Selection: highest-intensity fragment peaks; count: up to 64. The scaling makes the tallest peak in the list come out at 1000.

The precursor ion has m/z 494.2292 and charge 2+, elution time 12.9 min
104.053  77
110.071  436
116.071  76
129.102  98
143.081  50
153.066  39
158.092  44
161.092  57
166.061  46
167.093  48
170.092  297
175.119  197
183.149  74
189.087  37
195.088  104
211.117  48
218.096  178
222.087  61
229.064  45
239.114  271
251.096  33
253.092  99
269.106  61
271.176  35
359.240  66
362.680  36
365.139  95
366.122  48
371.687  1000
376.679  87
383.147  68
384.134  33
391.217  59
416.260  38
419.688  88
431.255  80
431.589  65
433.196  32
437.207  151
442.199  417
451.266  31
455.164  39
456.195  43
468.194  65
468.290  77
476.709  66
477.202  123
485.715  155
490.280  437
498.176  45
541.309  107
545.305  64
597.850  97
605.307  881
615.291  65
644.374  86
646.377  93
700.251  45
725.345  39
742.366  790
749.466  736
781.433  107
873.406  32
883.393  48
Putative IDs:
1. NMHDMALR	almost certain
Modifications: none
Chemical formula: C39H66N14O12S2
Matched intensity: 56%
Bonds covered: 7 of 7
Taxon: Akkermansia muciniphila
Measured neutral mass: 986.444 Da
Order not fixed by the main ion series: none
Fragment matches: y6^2+ = 371.687 | y5 = 605.307 | y6 = 742.366 | y4 = 490.280 | imm H = 110.071 | y1 = 175.119 | a2 = 218.096 | parent-NH3^2+ = 485.715 | y7^2+ = 437.207 | int(HD) = 253.092 | b3-H2O = 365.139 | imm M = 104.053 | b3 = 383.147 | y3 = 359.240 | int(MH) = 269.106 | b3-NH3 = 366.122 | b2-NH3 = 229.064 | b4 = 498.176 | b6 = 700.251 | y1-NH3 = 158.092 | y6-NH3 = 725.345 | y6-H2O^2+ = 362.680 | y2-NH3 = 271.176 | int(MHD) = 384.134 | y7 = 873.406

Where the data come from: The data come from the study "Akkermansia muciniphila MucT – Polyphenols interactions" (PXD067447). The analysed material came from Akkermansia muciniphila ATCC BAA-835. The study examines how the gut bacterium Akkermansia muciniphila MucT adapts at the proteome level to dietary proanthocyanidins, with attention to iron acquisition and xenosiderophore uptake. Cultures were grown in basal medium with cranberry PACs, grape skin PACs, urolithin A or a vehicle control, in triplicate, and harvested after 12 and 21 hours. Conditions of this sample: strain: MucT (ATCC BAA-835); material: cells; medium: basal medium; treatment: vehicle control; time: 12 h. Digestion of the proteins employed trypsin. The spectra come from Orbitrap Exploris 480, and fragmentation was by HCD.